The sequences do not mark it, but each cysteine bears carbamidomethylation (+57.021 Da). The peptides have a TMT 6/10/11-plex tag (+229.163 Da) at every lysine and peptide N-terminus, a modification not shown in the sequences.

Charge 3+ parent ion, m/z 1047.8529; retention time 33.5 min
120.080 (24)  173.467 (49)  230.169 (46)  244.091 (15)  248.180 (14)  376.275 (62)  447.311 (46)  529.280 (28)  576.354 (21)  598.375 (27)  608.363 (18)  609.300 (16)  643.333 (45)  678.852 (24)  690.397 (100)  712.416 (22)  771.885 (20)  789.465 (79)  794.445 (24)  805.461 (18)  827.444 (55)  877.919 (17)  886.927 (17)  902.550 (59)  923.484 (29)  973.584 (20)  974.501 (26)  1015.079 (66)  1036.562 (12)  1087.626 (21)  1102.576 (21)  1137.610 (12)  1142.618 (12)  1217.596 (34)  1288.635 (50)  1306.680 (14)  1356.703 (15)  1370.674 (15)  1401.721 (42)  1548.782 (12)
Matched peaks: y1 +K = 376.275; y3 +TM = 608.363; y4 +W = 794.445; y5 +E = 923.484; y6 +I = 1036.562; y7 +T = 1137.610; b5 = 805.461; b7++ +HD = 529.280; b9++ +LD = 643.333; b10 +A = 1356.703; b10++ = 678.852; b12++ +AD = 771.885; b14++ +TE = 886.927; b14-H2O++ = 877.919; imm F = 120.080; intact tag = 230.169
Proposed peptide: TVFVEHDLDAADTEMTTIEWTMK, near certain
Modified residues: only the fixed ones
Formula: C133[13C]8H219N29[15N]2O45S2
Organism: Chaetomium thermophilum
Likely also present: TGPLNDFQDALFDNEM(+15.99)NALVNEAK, charge 3, m/z 1047.53; its peaks: y2 = 447.311; y3 = 576.354; b4 = 598.375; y4 = 690.397; b5 = 712.416; y5 = 789.465; b6 = 827.444; y6 = 902.550; y7 = 973.584; y8 = 1087.626; b8 = 1102.576; b9 = 1217.596; b10 = 1288.635; b11 = 1401.721; b12 = 1548.782

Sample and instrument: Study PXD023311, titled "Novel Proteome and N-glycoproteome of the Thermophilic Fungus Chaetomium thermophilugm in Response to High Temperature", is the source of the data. This one is from Thermochaetoides thermophila. Experimental condition: strain: CGMCC 3.17990; material: mycelium; medium: CCM medium; time: 3 days growth; temperature: 30, 50 and 55 °C mixed in one TMT set; fraction: 11. Proteins were cut into peptides with trypsin. These are HCD spectra acquired on Q Exactive Plus.